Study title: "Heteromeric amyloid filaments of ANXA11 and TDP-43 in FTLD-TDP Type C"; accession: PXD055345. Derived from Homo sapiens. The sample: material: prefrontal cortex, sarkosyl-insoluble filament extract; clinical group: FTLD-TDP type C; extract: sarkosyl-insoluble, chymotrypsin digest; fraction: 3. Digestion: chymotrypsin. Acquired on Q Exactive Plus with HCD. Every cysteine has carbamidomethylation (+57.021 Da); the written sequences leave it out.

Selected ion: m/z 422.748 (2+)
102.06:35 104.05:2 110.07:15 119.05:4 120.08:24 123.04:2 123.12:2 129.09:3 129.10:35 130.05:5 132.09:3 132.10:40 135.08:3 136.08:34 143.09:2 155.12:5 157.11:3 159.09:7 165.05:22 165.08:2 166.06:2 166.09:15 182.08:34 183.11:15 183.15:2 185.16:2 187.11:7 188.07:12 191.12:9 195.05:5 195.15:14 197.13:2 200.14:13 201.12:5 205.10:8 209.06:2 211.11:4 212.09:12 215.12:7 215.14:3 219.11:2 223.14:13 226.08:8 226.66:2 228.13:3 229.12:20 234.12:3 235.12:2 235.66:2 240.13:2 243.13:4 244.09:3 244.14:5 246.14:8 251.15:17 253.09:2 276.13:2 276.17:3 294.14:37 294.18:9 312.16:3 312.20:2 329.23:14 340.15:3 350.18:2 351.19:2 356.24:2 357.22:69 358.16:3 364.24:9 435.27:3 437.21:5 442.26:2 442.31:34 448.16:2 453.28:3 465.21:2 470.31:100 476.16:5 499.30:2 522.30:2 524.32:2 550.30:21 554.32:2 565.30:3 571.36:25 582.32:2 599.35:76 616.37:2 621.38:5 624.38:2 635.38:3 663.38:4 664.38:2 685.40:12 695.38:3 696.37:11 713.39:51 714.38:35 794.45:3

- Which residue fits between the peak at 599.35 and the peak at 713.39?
  The gap equals 114.04 and corresponds to asparagine (N), which has a residue mass of 114.04.

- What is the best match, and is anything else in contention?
  RSILENL (almost certain, 98%)

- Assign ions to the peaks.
  470.31 b4, 599.35 b5, 357.22 b3, 713.39 b6, 132.10 y1, 102.06 immonium E, 442.31 a4, 571.36 a5, 229.12 y2-NH3, 329.23 a3, 685.40 a6, 696.37 b6-NH3, 246.14 y2, 244.14 b2, 453.28 b4-NH3, 228.13 y2-H2O, 358.16 y3-NH3, 695.38 b6-H2O, 582.32 b5-NH3, 235.66 b4^2+

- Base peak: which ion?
  The ion observed at m/z 470.31 is b4. It represents the first 4 residues (RSIL), charge 1+.

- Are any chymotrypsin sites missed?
  Yes, 1: after L4.